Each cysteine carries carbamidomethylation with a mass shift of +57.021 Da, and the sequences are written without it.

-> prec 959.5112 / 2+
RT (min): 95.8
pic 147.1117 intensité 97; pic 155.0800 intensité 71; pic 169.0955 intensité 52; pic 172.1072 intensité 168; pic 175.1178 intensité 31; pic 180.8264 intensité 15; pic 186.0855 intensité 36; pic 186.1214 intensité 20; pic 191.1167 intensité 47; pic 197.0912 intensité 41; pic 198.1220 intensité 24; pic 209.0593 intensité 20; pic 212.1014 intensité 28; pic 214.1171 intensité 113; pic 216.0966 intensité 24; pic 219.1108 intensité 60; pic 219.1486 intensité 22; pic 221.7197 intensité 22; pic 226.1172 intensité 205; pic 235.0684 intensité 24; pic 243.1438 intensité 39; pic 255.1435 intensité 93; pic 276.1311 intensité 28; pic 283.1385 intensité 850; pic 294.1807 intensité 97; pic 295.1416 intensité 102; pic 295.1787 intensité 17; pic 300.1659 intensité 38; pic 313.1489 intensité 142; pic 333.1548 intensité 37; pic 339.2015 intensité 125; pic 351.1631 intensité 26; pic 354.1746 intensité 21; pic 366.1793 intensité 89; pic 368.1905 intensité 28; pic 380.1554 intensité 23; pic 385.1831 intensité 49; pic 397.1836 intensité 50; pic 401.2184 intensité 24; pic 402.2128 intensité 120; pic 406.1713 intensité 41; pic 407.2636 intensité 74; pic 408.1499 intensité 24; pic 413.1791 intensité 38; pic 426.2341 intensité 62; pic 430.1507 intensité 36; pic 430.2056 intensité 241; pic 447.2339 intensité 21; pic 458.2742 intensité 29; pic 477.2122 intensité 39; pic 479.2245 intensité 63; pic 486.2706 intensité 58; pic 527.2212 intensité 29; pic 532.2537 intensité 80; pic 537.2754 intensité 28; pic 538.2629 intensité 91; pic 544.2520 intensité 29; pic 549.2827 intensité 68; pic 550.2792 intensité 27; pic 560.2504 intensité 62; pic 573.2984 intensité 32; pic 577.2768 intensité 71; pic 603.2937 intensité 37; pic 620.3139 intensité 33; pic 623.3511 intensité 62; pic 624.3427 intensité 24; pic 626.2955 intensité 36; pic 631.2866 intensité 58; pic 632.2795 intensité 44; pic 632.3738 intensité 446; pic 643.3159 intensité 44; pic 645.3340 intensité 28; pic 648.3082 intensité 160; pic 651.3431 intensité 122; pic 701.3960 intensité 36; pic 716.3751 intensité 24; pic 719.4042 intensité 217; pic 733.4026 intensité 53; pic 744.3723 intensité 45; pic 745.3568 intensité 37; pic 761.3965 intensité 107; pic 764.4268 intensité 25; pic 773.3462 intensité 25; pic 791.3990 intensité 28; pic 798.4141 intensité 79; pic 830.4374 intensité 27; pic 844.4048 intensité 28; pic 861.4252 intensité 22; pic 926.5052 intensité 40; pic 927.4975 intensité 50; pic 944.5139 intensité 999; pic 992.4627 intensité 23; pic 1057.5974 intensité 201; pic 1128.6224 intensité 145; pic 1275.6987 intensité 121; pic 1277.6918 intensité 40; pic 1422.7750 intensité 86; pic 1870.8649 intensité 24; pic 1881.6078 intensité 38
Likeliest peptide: VNPGQFFALPQSPQLFK, 0.99
Precursor error: -3.7 ppm
Intensity explained: 63%
Cleavages seen: 12 of 16
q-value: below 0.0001
Protein: Aspartate--tRNA(Asp/Asn) ligase (aspS, A0A0K2GA72)
Location: 187-203
Protein's organism: Nitrospira moscoviensis
Observed mass: 1917.008 Da
Order not shown by the fragments: V1-N2, P3-G4, P10-Q11, P13-Q14
Peak identities:
944.51,y8
283.14,int PGQ
632.37,y5
430.21,int PGQF
719.40,y6
1057.60,y9
648.31,int PGQFFA
1128.62,y10
313.15,int PQS
339.20,int LPQ
651.34,int PQSPQL
1275.70,y11
214.12,b2
147.11,y1
294.18,y2
366.18,int FFA
1422.78,y12
407.26,y3
577.28,int PGQFF
479.22,b5-NH3
426.23,int LPQS
486.27,int PQLF
927.50,y8-NH3
397.18,int NPGQ
643.32,b6
197.09,b2-NH3
926.51,y8-H2O
333.15,int GQF
626.30,b6-NH3
701.40,y6-H2O
368.19,b4
830.44,y7-NH3
351.16,b4-NH3
861.43,b8
186.12,a2

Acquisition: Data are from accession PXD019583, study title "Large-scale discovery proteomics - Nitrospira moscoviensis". The sample under study is from Nitrospira moscoviensis. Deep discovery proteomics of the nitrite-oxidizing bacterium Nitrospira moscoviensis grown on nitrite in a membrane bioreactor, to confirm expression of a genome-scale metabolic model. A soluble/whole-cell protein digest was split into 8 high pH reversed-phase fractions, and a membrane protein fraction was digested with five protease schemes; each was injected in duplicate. The sample: run type: fraction series; strain: M-1; genome: NZ_CP011801.1; material: cells; medium: NOB mineral salts medium with nitrite; setting: membrane bioreactor, steady state; extract: soluble protein fraction, high pH reversed-phase fractionated; fraction: high pH fraction 8. Cleaved with trypsin. Source instrument: Q Exactive.